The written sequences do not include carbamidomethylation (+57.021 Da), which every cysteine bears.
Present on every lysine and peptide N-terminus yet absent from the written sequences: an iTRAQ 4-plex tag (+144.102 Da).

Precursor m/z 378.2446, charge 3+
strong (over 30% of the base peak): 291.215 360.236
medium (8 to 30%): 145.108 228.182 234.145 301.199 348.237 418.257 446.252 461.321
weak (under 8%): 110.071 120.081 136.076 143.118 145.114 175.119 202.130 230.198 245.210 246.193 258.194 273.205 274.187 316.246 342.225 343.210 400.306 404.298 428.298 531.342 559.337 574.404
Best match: GPFLLGIK
ID confidence: 0.90
Modifications: only the fixed ones
Theoretical neutral mass: 1131.7260 Da
Error: -12.3 ppm
Intensity explained: 62%
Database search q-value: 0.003
Source protein: Cytoplasmic aconitate hydratase (Aco1, P28271)
Position in protein: 786-793
Taxon: Mus musculus
Order not shown by the fragments: P2-F3
Marked peaks: 291.22 = y(1) | 145.11 = intact tag | 446.25 = b(3) | 418.26 = a(3) | 461.32 = y(3) | 120.08 = imm. F | 531.34 = a(4) | 559.34 = b(4) | 404.30 = y(2) | 274.19 = y(1)-NH3 | 202.13 = b(1) | 574.40 = y(4) | 273.21 = y(1)-H2O

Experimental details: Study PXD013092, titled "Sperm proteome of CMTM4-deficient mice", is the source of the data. Species of origin: Mus musculus. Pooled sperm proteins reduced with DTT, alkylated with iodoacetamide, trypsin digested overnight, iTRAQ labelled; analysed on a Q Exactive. Experimental condition: material: sperm; itraq mix: Cmtm4 knockout and wild type. The digest was prepared with trypsin. Spectra were acquired on Q Exactive.